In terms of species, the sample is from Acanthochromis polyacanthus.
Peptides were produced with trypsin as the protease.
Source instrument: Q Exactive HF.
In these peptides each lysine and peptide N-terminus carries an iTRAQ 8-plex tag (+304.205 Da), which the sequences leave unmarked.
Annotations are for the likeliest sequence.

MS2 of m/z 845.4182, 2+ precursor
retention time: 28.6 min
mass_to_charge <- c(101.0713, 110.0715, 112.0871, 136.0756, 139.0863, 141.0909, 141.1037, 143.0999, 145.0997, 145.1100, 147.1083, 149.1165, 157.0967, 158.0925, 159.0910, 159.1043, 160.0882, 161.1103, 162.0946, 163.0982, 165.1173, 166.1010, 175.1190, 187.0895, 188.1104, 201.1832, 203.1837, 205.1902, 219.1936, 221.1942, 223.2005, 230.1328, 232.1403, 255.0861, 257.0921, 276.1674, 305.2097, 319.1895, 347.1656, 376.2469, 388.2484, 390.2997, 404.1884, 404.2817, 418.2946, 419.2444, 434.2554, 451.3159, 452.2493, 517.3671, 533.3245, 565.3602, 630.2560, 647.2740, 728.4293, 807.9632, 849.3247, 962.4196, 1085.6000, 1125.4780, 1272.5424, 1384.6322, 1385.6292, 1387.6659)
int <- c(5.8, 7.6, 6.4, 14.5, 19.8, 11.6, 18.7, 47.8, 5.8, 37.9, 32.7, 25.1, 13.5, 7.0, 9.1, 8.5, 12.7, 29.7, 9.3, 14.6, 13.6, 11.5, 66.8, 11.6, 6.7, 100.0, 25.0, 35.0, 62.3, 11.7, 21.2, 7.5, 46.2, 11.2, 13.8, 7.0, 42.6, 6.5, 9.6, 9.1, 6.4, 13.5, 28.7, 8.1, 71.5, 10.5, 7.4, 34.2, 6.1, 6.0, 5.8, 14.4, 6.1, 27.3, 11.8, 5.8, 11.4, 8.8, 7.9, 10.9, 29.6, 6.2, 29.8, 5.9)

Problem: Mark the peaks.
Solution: 175.1190 y1+ +R | 404.1884 y3+ +ND | 647.2740 y5+ +QD | 849.3247 y7+ +SD | 962.4196 y8+ +I | 1125.4780 y9+ +Y | 1272.5424 y10+ +F | 418.2946 b1+ +I | 565.3602 b2+ +F | 728.4293 b3+ +Y | 158.0925 y1-NH3+ | 630.2560 y5-NH3+ | 390.2997 a1+ | 101.0713 immonium Q | 112.0871 immonium R-NH3 | 136.0756 immonium Y | 305.2097 whole tag

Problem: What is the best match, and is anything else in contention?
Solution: {"IFYISDQDNDR": "99%"}

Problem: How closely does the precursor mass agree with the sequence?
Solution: m/z (calc) = 845.4229; error = -5.6 ppm.

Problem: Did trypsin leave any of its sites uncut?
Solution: There are none.

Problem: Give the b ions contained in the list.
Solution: b1, b2 and b3.